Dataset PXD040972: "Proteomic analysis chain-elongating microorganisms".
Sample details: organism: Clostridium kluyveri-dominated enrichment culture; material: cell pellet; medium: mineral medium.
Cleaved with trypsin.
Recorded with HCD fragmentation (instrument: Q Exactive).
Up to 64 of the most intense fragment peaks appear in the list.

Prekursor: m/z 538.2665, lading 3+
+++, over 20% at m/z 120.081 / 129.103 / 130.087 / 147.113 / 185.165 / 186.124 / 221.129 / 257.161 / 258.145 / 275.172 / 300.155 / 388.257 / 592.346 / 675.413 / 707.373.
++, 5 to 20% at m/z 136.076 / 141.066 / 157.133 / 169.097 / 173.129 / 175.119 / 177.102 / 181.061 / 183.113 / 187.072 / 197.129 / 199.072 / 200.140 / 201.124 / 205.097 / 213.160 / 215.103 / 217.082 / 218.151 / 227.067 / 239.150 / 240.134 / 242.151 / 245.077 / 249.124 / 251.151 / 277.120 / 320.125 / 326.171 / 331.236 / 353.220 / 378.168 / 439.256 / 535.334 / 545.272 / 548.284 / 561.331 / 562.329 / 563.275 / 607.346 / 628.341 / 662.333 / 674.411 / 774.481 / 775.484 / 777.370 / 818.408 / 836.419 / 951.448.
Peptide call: GKTFEVDEDGFLQK (99%)
Calculated mass: 1611.7781 Da
Precursor mass error: -0.2 ppm
Explained intensity: 47%
Order not shown by the fragments: G1-K2, T3-V6, G10-F11
Ion assignments: {"147.11": "y1", "275.17": "y2", "388.26": "y3", "592.35": "y5", "707.37": "y6", "836.42": "y7", "951.45": "y8", "186.12": "b2", "129.10": "y1-18", "130.09": "y1-17", "257.16": "y2-18", "258.15": "y2-17", "818.41": "y7-18", "169.10": "b2-17", "545.27": "b5-18", "320.13": "internal-DGF", "378.17": "internal-TFE", "120.08": "immonium F"}